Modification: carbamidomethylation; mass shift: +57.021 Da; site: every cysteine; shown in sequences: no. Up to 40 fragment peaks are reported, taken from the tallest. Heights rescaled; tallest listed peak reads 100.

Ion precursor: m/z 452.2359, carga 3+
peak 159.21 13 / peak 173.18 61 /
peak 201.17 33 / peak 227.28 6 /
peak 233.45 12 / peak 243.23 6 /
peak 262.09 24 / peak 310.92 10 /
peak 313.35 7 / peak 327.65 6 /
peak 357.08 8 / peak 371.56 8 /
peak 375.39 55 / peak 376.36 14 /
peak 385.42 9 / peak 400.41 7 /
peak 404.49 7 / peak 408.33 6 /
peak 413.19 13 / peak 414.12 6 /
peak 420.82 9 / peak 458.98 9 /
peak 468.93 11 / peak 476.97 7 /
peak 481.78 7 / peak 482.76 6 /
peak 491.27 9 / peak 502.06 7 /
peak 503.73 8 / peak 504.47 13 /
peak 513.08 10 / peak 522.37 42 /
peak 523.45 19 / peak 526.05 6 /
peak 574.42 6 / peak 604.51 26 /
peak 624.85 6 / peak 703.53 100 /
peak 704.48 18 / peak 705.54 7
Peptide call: GSWKMDKFLSR, probability 0.99
Modifications: none | Formula: C61H95N17O16S | Theoretical neutral mass: 1353.6863 Da | Cleavages seen: 4 of 10 | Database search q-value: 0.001 | Neutral mass: 1353.686 Da | Order not fixed by the main ion series: G1-W3, K4-K7, S10-R11
What each peak is:
peak 159.21 13 (immonium W) / peak 173.18 61 (?) /
peak 201.17 33 (?) / peak 227.28 6 (?) /
peak 233.45 12 (?) / peak 243.23 6 (?) /
peak 262.09 24 (y2) / peak 310.92 10 (?) /
peak 313.35 7 (?) / peak 327.65 6 (?) /
peak 357.08 8 (?) / peak 371.56 8 (?) /
peak 375.39 55 (y3) / peak 376.36 14 (y3 isotope) /
peak 385.42 9 (?) / peak 400.41 7 (?) /
peak 404.49 7 (?) / peak 408.33 6 (b7-H2O++) /
peak 413.19 13 (?) / peak 414.12 6 (?) /
peak 420.82 9 (?) / peak 458.98 9 (?) /
peak 468.93 11 (?) / peak 476.97 7 (?) /
peak 481.78 7 (b8-H2O++) / peak 482.76 6 (?) /
peak 491.27 9 (?) / peak 502.06 7 (?) /
peak 503.73 8 (?) / peak 504.47 13 (?) /
peak 513.08 10 (y8++) / peak 522.37 42 (y4) /
peak 523.45 19 (y4 isotope) / peak 526.05 6 (?) /
peak 574.42 6 (?) / peak 604.51 26 (?) /
peak 624.85 6 (?) / peak 703.53 100 (?) /
peak 704.48 18 (?) / peak 705.54 7 (?)

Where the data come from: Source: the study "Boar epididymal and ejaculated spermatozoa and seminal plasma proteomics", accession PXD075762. The specimen is from Sus scrofa domesticus. Sample details: strain: Pietrain; material: epididymal spermatozoa; health: mature fertile; fraction: gel band 16; extract: SDS extraction, SDS-PAGE in-gel tryptic digest. Protease: trypsin. The mass spectrometer used was LTQ Orbitrap Velos, with CID as the fragmentation method. MS2 resolution: low (0.5 m/z tolerance).